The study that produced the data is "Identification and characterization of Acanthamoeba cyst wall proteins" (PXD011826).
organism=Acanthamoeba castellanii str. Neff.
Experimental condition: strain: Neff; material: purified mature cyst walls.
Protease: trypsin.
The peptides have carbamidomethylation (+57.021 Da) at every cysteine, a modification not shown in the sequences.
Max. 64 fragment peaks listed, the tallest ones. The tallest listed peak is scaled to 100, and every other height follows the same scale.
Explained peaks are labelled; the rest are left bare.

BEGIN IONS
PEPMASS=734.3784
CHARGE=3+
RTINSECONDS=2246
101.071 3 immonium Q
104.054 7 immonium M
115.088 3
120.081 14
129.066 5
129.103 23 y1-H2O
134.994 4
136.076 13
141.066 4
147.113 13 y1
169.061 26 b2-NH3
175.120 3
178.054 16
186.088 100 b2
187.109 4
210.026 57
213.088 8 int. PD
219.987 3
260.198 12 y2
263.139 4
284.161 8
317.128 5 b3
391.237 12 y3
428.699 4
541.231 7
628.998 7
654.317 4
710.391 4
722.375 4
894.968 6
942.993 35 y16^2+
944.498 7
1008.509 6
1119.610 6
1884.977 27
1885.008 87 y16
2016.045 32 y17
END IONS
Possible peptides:
1) GQMPDVNDLLKEEEIVMLK: probable, 90%
Modified residues: none | Calculated mass: 2200.1119 Da | Mass error: +0.6 ppm | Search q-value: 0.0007 | Protein: Glycogen [starch] synthase (ACA1_326120, L8HIJ6) | Location: 405-423 | Species: Acanthamoeba castellanii | Residues whose order the peaks leave open: G1-Q2, P4-V16